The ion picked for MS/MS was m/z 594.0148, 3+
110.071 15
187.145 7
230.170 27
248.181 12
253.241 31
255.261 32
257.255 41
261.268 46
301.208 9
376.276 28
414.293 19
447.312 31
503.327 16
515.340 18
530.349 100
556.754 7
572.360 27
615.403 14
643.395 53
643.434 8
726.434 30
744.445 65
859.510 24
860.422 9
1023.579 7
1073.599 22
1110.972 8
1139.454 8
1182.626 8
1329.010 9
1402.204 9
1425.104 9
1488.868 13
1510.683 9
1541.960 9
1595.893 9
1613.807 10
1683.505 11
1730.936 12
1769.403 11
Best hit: (tmt)-AITGATLTDIM(ox)AK(tmt) (99%)
Molecular formula: C72[13C]8H140N16[15N]2O24S
Theoretical neutral mass: 1779.0218 Da
Mass error: +0.5 ppm
Intensity explained: 57%
Backbone bonds with an ion: 9 of 12
Neutral mass: 1779.023 Da
Fragment ions: 230.170 tag ion; 301.208 b1; 376.276 y1; 414.293 b2; 447.312 y2; 515.340 b3; 530.349 y3-CH4SO; 572.360 b4; 615.403 a5; 643.395 b5; 643.434 y4-CH4SO; 726.434 b6-H2O; 744.445 b6; 859.510 y6-CH4SO; 1073.599 b9

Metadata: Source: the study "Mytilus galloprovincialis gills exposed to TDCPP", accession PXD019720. This sample is of Mytilus galloprovincialis origin. Conditions of this sample: run type: fraction series; material: gills; mixed conditions: control, solvent control (acetone) and TDCPP 10 µg/L at 7 and 28 days; extract: high pH reversed-phase peptide fraction; fraction: fraction 7. Digestion of the proteins employed trypsin. Tandem mass spectra were obtained on LTQ Orbitrap Elite.